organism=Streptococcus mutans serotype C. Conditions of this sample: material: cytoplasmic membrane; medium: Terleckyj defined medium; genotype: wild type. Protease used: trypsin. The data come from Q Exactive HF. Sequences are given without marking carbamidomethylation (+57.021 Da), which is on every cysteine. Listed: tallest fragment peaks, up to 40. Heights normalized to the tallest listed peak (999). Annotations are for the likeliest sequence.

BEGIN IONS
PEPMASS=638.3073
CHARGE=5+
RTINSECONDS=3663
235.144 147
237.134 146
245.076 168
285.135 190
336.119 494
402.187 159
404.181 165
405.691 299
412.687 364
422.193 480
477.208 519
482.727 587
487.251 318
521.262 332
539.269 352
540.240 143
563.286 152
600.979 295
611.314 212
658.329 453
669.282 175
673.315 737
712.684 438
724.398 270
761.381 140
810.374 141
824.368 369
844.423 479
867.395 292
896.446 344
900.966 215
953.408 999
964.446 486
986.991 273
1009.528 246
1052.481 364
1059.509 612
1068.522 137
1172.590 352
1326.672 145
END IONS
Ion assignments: y5 (487.251); y7 (673.315); y8 (810.374); y8 2+ (405.691); y9 (867.395); y10 (964.446); y10 2+ (482.727); y11 2+ (539.269); y16 2+ (844.423); y16 3+ (563.286); y17 2+ (900.966); y17 3+ (600.979); y19 2+ (986.991); y19 3+ (658.329); y20 2+ (1068.522); y20 3+ (712.684); b2 (285.135); b3 (422.193); b4 (521.262); b7 (824.368); b7 2+ (412.687); b8 (953.408); b8 2+ (477.208); b9 (1052.481); b3-H2O (404.181); int(HV) (237.134); int(DE) (245.076); int(YGD) (336.119); int(PLRED) (611.314); int(PLREDL) (724.398)
Interpretation: FHHVSTDEVYGDLPLREDLPGHGEGPGEK
Match probability: 0.99
Close rivals: none in contention
Modified residues: none | Calculated mass: 3186.5007 Da | Precursor mass error: -0.2 ppm | Bond coverage: 15 of 28 | Source protein: dTDP-glucose 4,6-dehydratase (rmlB, P95780) | Protein positions: 120-148 | Neutral mass: 3186.500 Da | Stretches of unproven order: F1-H2, S5-D7, G11-D12, P14-D18, G23-E24, G25-K29